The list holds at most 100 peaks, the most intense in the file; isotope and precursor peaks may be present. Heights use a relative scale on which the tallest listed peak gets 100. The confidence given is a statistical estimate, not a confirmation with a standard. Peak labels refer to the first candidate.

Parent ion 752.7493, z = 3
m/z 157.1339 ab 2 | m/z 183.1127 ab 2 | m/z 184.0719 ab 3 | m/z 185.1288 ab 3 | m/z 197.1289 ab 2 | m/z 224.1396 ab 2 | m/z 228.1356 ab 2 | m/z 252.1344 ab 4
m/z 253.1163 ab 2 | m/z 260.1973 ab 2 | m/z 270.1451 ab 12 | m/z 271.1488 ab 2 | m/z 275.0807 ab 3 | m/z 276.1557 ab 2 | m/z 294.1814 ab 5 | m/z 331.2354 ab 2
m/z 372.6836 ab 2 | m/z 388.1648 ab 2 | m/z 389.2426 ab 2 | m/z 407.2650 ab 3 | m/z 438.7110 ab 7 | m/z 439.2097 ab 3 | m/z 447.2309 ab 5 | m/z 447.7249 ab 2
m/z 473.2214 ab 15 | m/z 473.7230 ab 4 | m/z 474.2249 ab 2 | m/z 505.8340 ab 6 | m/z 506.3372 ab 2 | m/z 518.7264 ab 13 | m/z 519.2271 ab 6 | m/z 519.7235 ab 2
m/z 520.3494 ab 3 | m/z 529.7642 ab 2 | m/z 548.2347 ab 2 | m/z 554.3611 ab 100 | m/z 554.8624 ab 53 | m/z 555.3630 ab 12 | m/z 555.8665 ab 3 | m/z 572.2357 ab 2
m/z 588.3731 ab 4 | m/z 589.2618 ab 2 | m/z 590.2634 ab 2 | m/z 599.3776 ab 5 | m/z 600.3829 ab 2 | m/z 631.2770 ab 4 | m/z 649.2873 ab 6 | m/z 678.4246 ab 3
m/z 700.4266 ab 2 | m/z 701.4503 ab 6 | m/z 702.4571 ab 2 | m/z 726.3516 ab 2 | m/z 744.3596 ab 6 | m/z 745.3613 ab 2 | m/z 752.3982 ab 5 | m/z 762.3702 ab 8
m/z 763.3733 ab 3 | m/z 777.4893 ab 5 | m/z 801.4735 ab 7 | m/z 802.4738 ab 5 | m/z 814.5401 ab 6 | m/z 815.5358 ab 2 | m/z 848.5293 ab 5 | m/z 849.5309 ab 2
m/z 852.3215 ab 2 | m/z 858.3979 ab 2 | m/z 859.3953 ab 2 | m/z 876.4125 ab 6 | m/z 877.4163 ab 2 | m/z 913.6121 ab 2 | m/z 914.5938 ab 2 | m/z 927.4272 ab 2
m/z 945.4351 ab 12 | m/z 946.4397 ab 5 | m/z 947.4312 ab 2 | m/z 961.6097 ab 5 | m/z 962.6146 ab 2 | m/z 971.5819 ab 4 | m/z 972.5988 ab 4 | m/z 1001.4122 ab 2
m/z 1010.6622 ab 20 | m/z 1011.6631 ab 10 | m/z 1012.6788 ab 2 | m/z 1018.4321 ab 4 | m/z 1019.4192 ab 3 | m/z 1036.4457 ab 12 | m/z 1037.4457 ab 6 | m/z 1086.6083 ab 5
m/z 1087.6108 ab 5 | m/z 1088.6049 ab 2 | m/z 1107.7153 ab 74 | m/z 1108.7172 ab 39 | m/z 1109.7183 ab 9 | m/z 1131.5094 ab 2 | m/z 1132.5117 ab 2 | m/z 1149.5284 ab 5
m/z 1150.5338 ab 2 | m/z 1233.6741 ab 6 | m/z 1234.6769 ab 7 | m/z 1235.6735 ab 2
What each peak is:
- 554.3611: y11++
- 1107.7153: y11
- 554.8624: y11++ isotope
- 1108.7172: y11 isotope
- 1010.6622: y10
- 1036.4457: b9
- 555.3630: y11++ 2nd isotope
- 1011.6631: y10 isotope
- 1109.7183: y11 2nd isotope
- 762.3702: b7
- 876.4125: b8
- 814.5401: y8
- 744.3596: b7-H2O
- 1037.4457: b9 isotope
- 649.2873: b6
- 505.8340: y10++
- 701.4503: y7
- 294.1814: int PPV
- 1149.5284: b10
- 631.2770: b6-H2O
- 1018.4321: b9-H2O
- 588.3731: y6
- 275.0807: int NC[Carbamidomethyl]
- 1019.4192: b9-NH3
- 185.1288: b2
- 763.3733: b7 isotope
- 555.8665: y11++ 3rd isotope
- 407.2650: int LPPV
- 520.3494: int PPVLL
- 913.6121: y9
- 877.4163: b8 isotope
- 1150.5338: b10 isotope
- 260.1973: y2
- 506.3372: y10++ isotope
- 388.1648: int INC[Carbamidomethyl]
- 1132.5117: b10-NH3
- 745.3613: b7-H2O isotope
- 858.3979: b8-H2O
- 228.1356: int IN
- 331.2354: y3
- 197.1289: int PV
- 1131.5094: b10-H2O
- 859.3953: b8-H2O isotope
- 548.2347: b5
- 702.4571: y7 isotope
- 157.1339: a2
Putative peptide: LADM[Oxidation]TTINC[Carbamidomethyl]LPPVLLSAVALK, probability 0.99
PTMs: oxidation on M4 and carbamidomethylation on C9 | Chemical formula: C100H174N24O30S2 | Precursor mass error: -0.4 ppm | Intensity explained: 68% | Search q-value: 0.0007 | From protein: Let-767 protein (WBGene00275219, A0A2A6BPF0) | Organism: Pristionchus pacificus | Neutral mass: 2255.226 Da

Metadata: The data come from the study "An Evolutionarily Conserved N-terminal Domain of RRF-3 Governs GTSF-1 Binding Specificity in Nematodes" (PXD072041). Organisms in this study: Caenorhabditis briggsae and Pristionchus pacificus. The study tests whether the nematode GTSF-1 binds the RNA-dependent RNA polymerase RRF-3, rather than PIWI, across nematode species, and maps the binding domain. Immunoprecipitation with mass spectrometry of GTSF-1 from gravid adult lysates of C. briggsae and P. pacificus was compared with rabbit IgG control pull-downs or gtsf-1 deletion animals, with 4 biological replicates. The sample: material: whole animals (gravid adults); genotype: wild type; treatment: IgG control (rabbit IgG); time: adult; extract: immunoprecipitation. Protein cleavage by trypsin. Fragment spectra were generated by HCD and measured on Q Exactive Plus.